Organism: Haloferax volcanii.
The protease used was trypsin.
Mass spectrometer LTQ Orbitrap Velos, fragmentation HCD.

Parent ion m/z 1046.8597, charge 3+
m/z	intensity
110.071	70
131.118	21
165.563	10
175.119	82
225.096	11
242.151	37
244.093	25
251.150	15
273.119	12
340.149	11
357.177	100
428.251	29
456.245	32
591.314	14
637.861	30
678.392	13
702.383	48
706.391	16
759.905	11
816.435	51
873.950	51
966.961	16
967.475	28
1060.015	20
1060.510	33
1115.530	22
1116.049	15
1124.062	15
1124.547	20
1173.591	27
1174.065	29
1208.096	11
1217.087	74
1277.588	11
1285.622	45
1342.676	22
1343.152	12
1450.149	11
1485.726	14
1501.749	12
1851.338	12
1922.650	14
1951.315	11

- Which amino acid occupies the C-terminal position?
  Residue: arginine (R).

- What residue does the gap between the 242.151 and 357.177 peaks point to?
  The two peaks differ by 115.026; this matches aspartate (D), residue mass 115.027.

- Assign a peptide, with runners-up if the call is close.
  LQDVLHSVQGEADDLDEARELTLSTIDR - 99%

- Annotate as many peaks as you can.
  y1 175.119
y5 591.314
y11^2 637.861
y12^2 702.383
y13^2 759.905
y14^2 816.435
y15^2 873.950
y17^2 966.961
y19^2 1060.015
y20^2 1124.062
y21^2 1173.591
y22^2 1217.087
y23^2 1285.622
b2 242.151
b3 357.177
b4 456.245
b6 706.391
y2-17 273.119
y13-17 1501.749
y20-17^2 1115.530
y22-18^2 1208.096
b3-17 340.149
a4 428.251
a6 678.392
int QD 244.093
int LH 251.150
immonium H 110.071
y19^2 13C 1060.510

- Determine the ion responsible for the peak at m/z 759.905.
  The ion observed at m/z 759.905 is y13^2. It represents the last 13 residues (DEARELTLSTIDR), charge 2+.

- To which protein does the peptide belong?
  Translation initiation factor eIF-2B (FQA18_04565, A0A6C0UW22), residues 67 to 94 (shared; other genes: 1).